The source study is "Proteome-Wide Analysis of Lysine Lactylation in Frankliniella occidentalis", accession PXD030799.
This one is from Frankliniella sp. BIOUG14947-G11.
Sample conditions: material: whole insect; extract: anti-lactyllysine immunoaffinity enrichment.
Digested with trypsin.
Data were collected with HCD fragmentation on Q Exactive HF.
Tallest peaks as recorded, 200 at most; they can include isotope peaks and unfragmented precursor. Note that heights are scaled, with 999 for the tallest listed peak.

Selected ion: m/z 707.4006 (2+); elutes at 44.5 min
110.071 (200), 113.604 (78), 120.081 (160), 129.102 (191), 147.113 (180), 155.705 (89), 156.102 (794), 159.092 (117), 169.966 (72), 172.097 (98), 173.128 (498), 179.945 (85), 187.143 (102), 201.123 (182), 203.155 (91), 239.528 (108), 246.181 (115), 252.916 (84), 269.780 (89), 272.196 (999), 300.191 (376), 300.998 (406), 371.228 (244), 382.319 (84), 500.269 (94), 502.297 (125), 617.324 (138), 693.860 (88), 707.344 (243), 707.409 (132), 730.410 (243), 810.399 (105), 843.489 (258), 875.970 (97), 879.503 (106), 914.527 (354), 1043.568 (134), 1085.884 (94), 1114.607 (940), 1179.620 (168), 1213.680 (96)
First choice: K(lac)VAEALIDNAAVK - 0.90
Modifications: lactylation on K1
Formula: C62H108N16O21
Calculated monoisotopic mass: 1412.7875 Da
Error: -0.6 ppm
Backbone bonds with an ion: 10 of 12
Protein: Aminomethyltransferase (LOC113201701, A0A6J1RSE4)
Order not fixed by the main ion series: N9-A11
Explained peaks: 129.102 [y1-H2O]; 147.113 [y1]; 173.128 [a1]; 246.181 [y2]; 272.196 [a2]; 300.191 [b2]; 371.228 [b3]; 500.269 [b4]; 502.297 [y5]; 617.324 [y6]; 730.410 [y7]; 843.489 [y8]; 914.527 [y9]; 1043.568 [y10]; 1114.607 [y11]; 1213.680 [y12]